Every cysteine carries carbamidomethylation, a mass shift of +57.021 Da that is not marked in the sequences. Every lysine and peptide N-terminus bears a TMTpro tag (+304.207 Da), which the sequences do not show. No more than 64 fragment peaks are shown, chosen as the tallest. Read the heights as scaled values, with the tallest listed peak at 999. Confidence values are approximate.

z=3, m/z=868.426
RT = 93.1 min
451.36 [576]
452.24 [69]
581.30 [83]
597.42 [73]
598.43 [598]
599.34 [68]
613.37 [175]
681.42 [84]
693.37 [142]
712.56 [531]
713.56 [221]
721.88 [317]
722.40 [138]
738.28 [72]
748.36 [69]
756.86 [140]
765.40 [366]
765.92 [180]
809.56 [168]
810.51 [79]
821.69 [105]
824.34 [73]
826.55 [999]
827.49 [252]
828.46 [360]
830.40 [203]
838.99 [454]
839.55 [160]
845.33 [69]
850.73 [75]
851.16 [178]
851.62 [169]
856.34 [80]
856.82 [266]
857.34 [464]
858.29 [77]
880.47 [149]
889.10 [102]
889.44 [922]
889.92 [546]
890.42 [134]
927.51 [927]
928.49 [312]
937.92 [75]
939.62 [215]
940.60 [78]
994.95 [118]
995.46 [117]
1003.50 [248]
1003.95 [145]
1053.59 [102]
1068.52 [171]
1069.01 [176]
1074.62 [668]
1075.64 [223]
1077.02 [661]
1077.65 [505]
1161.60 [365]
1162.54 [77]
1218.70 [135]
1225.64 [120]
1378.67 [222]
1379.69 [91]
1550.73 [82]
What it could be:
#1 CESFVFSGCDGNLNNFK 0.99
Formula: C101[13C]14H173N25[15N]4O35S2
Bonds covered: 13 of 16
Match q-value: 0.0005
Order taken from the database: C1-S3, D10-G11
Explained peaks: 451.36 (y1 +K) | 598.43 (y2 +F) | 712.56 (y3 +N) | 826.55 (y4 +N) | 939.62 (y5 +L) | 1053.59 (y6 +N) | 1225.64 (y8 +DG) | 613.37 (y8²⁺) | 693.37 (y9²⁺ +C) | 721.88 (y10²⁺ +G) | 765.40 (y11²⁺ +S) | 838.99 (y12²⁺ +F) | 681.42 (b3 +CES) | 828.46 (b4 +F) | 927.51 (b5 +V) | 1074.62 (b6 +F) | 1161.60 (b7 +S) | 1218.70 (b8 +G) | 1378.67 (b9 +C) | 1550.73 (b11 +DG) | 889.44 (b13²⁺ +NL) | 1003.50 (b15²⁺ +NN) | 1077.02 (b16²⁺ +F) | 809.56 (y4-NH3) | 738.28 (b10-H2O²⁺) | 581.30 (b7²⁺ or y2-NH3) | 452.24 (y1 M+1) | 599.34 (y2 M+1) | 713.56 (y3 M+1) | 827.49 (y4 M+1) | 928.49 (b5 M+1) | 940.60 (y5 M+1) | 1075.64 (b6 M+1) | 1162.54 (b7 M+1) | 1379.69 (b9 M+1)

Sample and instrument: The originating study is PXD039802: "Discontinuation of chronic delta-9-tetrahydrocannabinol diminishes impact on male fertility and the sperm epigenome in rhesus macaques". The sample was obtained from Macaca mulatta. Sample details: run type: fraction series; material: seminal fluid; mixed conditions: pre-THC, moderate THC, heavy THC and post-discontinuation samples plus pooled reference. Proteins were cut into peptides with trypsin. Analysis was carried out on Orbitrap Fusion. The fragment scans are low resolution (about ±0.5 m/z).